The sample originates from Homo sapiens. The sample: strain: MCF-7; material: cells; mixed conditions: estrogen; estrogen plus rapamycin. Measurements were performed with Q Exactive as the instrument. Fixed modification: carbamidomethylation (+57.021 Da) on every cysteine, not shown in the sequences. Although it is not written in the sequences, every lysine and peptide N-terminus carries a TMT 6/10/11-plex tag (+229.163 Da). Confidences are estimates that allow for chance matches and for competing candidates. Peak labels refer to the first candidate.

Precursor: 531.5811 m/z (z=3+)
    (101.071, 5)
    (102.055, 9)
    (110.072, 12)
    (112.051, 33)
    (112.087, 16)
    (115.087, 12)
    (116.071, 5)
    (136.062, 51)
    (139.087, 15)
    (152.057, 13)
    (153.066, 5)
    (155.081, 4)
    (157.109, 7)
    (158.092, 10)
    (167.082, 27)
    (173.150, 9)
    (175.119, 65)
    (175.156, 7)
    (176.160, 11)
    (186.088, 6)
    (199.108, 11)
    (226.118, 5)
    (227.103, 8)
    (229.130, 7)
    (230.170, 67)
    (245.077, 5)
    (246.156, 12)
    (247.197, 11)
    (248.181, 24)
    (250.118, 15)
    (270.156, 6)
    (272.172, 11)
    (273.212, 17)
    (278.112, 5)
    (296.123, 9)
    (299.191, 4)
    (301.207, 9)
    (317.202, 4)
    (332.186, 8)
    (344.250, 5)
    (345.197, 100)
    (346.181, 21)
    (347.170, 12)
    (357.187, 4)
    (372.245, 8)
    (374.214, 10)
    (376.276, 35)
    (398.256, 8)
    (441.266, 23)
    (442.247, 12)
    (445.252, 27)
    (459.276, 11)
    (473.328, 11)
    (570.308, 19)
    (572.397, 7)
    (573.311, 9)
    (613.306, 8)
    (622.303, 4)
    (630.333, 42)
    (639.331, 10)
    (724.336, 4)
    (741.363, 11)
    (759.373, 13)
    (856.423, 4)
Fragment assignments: y1 = 175.12; y2 = 246.16; y3 = 374.21; y4 = 445.25; y5 = 573.31; y6 = 630.33; y7 = 759.37; y8 = 856.42; b1 = 345.20; b2 = 442.25; b3 = 570.31; y1-H2O = 157.11; y1-NH3 = 158.09; y2-NH3 = 229.13; y3-NH3 = 357.19; y6-NH3 = 613.31; y7-H2O = 741.36; b4-H3PO4 = 639.33; a1 = 317.20; immonium Q = 101.07; immonium E = 102.06; immonium R-NH3 = 112.09; whole tag = 230.17
Matches:
- DPQS[+79.9663]PEGQAQAR: firm
Modifications: phosphorylation on S4
Chemical formula: C59[13C]4H103N19[15N]O26P
Explained intensity: 48%
Residues whose order the peaks leave open: none